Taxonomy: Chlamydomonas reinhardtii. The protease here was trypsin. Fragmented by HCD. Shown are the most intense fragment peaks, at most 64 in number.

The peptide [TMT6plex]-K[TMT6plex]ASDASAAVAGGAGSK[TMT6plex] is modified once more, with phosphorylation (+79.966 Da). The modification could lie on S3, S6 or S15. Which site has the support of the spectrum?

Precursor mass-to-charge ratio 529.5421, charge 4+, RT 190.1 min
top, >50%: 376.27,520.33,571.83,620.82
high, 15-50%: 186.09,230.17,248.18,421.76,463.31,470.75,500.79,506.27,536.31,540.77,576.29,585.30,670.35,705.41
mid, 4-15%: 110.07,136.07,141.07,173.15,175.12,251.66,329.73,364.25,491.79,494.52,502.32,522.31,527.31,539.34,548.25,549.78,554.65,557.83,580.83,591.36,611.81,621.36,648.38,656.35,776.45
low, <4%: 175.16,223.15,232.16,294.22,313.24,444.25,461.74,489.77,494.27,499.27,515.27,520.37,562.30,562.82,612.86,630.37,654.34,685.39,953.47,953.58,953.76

The modification is placed on S3, which gives [TMT6plex]-K[TMT6plex]AS[Phospho]DASAAVAGGAGSK[TMT6plex]. The ion evidence from b4²⁺ at 470.75 and b5²⁺ at 506.27 matches a modified S3 and not a modification on S6. y2 at 463.31, y3 at 520.33 and b8²⁺ at 620.82 can be matched with the modification on S3, but not with it on S15.

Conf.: 99%
Labelled peaks: [(186.09, "internal AGG"), (223.15, "y2-H2O²⁺"), (230.17, "tag ion"), (232.16, "y2²⁺"), (251.66, "y3-H2O²⁺"), (294.22, "b1²⁺"), (329.73, "b2²⁺"), (364.25, "b3-H3PO4²⁺"), (376.27, "y1"), (421.76, "b4-H3PO4²⁺"), (461.74, "b4-H2O²⁺"), (463.31, "y2"), (470.75, "b4²⁺"), (500.79, "b6-H3PO4²⁺"), (502.32, "y3-H2O"), (506.27, "b5²⁺"), (520.33, "y3"), (536.31, "b7-H3PO4²⁺"), (540.77, "b6-H2O²⁺"), (549.78, "b6²⁺"), (571.83, "b8-H3PO4²⁺"), (576.29, "b7-H2O²⁺"), (585.30, "b7²⁺"), (591.36, "y4"), (611.81, "b8-H2O²⁺"), (620.82, "b8²⁺"), (621.36, "b9-H3PO4²⁺"), (630.37, "y5-H2O"), (648.38, "y5"), (670.35, "b9²⁺"), (685.39, "b11-H3PO4²⁺"), (705.41, "y6"), (776.45, "y7")]